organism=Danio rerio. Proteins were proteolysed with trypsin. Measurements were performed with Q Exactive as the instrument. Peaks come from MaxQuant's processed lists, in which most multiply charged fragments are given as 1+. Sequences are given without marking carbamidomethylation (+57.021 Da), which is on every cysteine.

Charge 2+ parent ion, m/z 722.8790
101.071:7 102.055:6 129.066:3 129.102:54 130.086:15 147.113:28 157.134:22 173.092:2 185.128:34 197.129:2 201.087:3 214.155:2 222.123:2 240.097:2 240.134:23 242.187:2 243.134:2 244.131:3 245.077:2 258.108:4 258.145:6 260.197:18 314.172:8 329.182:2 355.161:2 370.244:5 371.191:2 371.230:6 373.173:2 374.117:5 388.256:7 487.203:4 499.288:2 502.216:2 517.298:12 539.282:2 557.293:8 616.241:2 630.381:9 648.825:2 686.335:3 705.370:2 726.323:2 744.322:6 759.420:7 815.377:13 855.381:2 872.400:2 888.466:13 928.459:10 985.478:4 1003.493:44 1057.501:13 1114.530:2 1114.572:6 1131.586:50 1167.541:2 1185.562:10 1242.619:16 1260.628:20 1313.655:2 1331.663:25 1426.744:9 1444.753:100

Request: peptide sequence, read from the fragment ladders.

The uncharged mass of the precursor at m/z 722.8790 (2+) is 1443.743 Da.

Beginning at water plus a proton (19.018), read the y ions from the C-terminus:
y1 147.113: +128.095 = K
y2 260.197: +113.084 = L/I
y3 388.256: +128.059 = Q
y4 517.298: +129.042 = E
y5 630.381: +113.083 = L/I
y6 759.420: +129.039 = E
y7 888.466: +129.046 = E
y8 1003.493: +115.027 = D
y9 1131.586: +128.093 = K
y10 1260.628: +129.042 = E
y11 1331.663: +71.035 = A
Mass difference, last y ion to MH+: 113.09 = L/I

With a proton (1.007) as the starting point, the b ladder from the N-terminus reads:
b2 185.128: +184.121 = perhaps A + L/I (order unknown)
b3 314.172: +129.044 = E
b5 557.293: +243.121 = perhaps D + K, or R + S (order unknown)
b6 686.335: +129.042 = E
b7 815.377: +129.042 = E
b8 928.459: +113.082 = L/I
b9 1057.501: +129.042 = E
b10 1185.562: +128.061 = Q
Difference between MH+ less water and the last b ion: 241.18 = perhaps K + L/I (order unknown)

The assignment is LAEKDEEIEQIK, and calculation gives its mass as 1443.746 Da. The masses do not tell L from I, so that choice is not read from the ladders.

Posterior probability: 0.99
Peak assignments: y1 147.113, y2 260.197, y3 388.256, y4 517.298, y5 630.381, y6 759.420, y7 888.466, y8 1003.493, y9 1131.586, y10 1260.628, y11 1331.663, b2 185.128, b3 314.172, b5 557.293, b6 686.335, b7 815.377, b8 928.459, b9 1057.501, b10 1185.562, y1-H2O 129.102, y1-NH3 130.086, y2-H2O 242.187, y3-H2O 370.244, y3-NH3 371.230, y4-H2O 499.288, y8-H2O 985.478, y9-NH3 1114.572, y10-H2O 1242.619, y11-H2O 1313.655, b5-H2O 539.282, b10-H2O 1167.541, a2 157.134, prec 1444.753, int. AE-CO 173.092, int. AE 201.087, int. EQ-H2O 240.097, int. EK-H2O 240.134, int. EI 243.134, int. KD 244.131, int. DE 245.077, int. EQ 258.108, int. EK 258.145, int. AEK 329.182, int. EKD-H2O 355.161, int. IEQ 371.191, int. EKD 373.173, int. DEE 374.117, int. DEEI 487.203, int. EKDE 502.216, immonium Q 101.071, immonium E 102.055